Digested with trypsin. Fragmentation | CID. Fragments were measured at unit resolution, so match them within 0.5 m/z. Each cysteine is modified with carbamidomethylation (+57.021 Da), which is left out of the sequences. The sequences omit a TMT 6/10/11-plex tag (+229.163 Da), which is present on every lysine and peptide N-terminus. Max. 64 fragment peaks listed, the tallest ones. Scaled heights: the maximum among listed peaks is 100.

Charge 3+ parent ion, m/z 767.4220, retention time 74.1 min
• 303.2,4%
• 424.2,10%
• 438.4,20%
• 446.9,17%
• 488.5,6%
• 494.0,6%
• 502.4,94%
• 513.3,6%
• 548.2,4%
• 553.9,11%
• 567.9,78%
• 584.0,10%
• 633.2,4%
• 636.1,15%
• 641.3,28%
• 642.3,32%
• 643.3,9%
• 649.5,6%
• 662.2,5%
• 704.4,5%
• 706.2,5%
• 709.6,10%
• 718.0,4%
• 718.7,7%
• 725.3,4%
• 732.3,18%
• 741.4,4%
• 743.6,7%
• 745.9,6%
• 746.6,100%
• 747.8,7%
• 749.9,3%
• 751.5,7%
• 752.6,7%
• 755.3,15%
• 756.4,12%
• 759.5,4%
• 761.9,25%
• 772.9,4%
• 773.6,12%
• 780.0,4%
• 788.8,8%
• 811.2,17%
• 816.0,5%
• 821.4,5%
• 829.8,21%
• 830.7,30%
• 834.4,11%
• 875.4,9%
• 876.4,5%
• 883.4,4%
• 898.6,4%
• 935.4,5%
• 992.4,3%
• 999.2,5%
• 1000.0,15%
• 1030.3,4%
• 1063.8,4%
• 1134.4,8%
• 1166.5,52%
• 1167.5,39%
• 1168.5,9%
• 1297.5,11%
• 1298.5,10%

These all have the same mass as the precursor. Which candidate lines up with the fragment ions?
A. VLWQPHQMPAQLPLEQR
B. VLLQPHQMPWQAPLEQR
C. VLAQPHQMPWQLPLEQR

Best fit: C
Per candidate, the matched b and y ions number 12 for A, 6 for B and 22 for C.

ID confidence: confident
Annotation:
303.2: y2
424.2: b2-H2O
438.4: b6++
502.4: b7++
513.3: b3
553.9: y13+++
567.9: b8++
584.0: y9++
641.3: b4
642.3: y5
643.3: y5 isotope
649.5: y10++
704.4: y11-H2O++
709.6: b10++
755.3: y6
773.6: b11++
829.8: b12++
830.7: y13++
875.4: b6
876.4: b6 isotope
883.4: y7
1000.0: b15++
1134.4: b8
1166.5: y9
1167.5: y9 isotope
1297.5: y10
1298.5: y10 isotope